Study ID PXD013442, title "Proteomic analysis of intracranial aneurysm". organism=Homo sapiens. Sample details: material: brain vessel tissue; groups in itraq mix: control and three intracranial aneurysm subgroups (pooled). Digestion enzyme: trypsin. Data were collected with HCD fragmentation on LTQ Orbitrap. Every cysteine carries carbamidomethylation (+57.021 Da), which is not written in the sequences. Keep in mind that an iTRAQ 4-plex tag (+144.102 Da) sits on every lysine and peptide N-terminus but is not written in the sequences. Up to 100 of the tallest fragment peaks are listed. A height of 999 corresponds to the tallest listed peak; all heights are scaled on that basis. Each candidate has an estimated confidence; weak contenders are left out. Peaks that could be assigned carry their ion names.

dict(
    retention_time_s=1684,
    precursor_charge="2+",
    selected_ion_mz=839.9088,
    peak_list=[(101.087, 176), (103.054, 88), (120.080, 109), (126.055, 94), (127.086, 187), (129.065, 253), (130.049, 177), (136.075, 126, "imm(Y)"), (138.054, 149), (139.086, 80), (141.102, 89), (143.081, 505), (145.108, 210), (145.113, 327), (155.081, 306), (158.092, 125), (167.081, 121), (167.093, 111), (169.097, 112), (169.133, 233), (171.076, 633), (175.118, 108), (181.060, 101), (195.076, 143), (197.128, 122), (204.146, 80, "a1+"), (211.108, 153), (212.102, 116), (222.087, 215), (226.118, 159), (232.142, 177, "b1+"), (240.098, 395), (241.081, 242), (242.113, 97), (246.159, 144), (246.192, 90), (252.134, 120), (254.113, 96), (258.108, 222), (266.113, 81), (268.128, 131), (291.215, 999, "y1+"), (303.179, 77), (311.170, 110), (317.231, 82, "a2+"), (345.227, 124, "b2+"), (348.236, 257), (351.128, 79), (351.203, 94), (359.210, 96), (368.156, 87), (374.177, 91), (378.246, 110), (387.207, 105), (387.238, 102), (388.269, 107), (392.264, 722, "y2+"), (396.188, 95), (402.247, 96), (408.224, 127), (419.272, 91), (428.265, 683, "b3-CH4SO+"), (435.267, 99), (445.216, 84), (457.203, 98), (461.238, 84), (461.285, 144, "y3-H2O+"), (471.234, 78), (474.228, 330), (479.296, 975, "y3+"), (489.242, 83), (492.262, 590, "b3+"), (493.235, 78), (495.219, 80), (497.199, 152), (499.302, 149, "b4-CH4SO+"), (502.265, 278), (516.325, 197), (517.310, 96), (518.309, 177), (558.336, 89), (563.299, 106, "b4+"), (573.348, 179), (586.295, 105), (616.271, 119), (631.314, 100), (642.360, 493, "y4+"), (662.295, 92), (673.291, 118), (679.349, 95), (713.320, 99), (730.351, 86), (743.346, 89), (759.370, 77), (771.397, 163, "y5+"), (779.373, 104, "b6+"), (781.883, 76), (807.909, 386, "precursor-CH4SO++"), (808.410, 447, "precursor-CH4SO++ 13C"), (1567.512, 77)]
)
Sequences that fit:
- SLM(+15.99)ASEEEYSTK - very strong
Share of listed intensity explained: 36%
Cleavages seen: 10 of 11
Precursor neutral mass: 1677.803 Da
Order taken from the database: S5-E6